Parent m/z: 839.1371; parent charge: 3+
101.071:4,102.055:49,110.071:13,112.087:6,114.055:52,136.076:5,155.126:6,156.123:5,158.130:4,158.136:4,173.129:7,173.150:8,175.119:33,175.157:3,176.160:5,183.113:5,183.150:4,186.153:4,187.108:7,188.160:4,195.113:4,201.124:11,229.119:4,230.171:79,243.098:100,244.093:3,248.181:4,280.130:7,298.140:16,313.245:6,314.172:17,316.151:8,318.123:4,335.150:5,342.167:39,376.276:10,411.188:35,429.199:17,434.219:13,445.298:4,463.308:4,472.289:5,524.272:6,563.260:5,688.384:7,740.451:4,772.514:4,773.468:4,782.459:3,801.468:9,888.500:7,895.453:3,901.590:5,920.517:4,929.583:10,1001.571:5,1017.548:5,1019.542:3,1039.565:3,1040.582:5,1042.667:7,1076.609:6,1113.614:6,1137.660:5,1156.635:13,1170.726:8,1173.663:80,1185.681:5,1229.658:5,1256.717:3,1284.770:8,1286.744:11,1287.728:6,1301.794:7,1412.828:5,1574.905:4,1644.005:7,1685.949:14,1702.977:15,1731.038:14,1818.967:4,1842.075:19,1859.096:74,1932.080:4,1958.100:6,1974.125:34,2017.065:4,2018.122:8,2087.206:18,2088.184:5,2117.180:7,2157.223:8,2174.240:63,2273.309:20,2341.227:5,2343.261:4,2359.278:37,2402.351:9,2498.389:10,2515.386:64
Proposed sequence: [Acetyl]-AEVSIDQSK[TMT6plex]LPGVK[TMT6plex]EVC[Carbamidomethyl]R (0.99)
Precursor mass error: +0.5 ppm
Share of listed intensity explained: 74%
Protein match: Coiled-coil domain-containing protein 50 (CCDC50, Q8IVM0)
Location: 2-19
Precursor neutral mass: 2514.389 Da
Fragment annotation: [(175.119, "y1"), (335.150, "y2"), (434.219, "y3"), (563.260, "y4"), (920.517, "y5"), (1076.609, "y7"), (1173.663, "y8"), (1286.744, "y9"), (1644.005, "y10"), (1731.038, "y11"), (1859.096, "y12"), (1974.125, "y13"), (2087.206, "y14"), (2174.240, "y15"), (2273.309, "y16"), (2402.351, "y17"), (114.055, "b1"), (243.098, "b2"), (342.167, "b3"), (429.199, "b4"), (1229.658, "b9"), (318.123, "y2-NH3"), (1001.571, "y6-H2O"), (1156.635, "y8-NH3"), (1842.075, "y12-NH3"), (2157.223, "y15-NH3"), (411.188, "b4-H2O"), (524.272, "b5-H2O"), (314.172, "a3"), (2515.386, "precursor"), (173.129, "int(SI-CO)"), (183.113, "int(SI-H2O)"), (187.108, "int(VS)"), (201.124, "int(SI)"), (229.119, "int(EV)"), (244.093, "int(DQ)"), (298.140, "int(EVS-H2O)"), (316.151, "int(EVS)"), (445.298, "int(SK[TMT6plex])"), (688.384, "int(DQSK[TMT6plex])"), (740.451, "int(PGVK[TMT6plex]E)"), (101.071, "immonium Q"), (102.055, "immonium E"), (112.087, "immonium R-NH3"), (230.171, "intact tag")]

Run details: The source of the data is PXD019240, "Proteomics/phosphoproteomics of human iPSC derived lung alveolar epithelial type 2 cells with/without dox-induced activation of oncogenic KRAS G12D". Derived from Homo sapiens. The sample: strain: iPSC line with NKX2-1 GFP and SFTPC tdTomato reporters; material: iPSC-derived alveolar epithelial type 2 cells; genotype: doxycycline-inducible KRAS G12D in AAVS1; extract: whole proteome; tmt mix: doxycycline vs vehicle. Protein cleavage by trypsin. Instrument for these spectra: Q Exactive HF-X. The software merged each recognised isotope cluster into one peak at charge 1.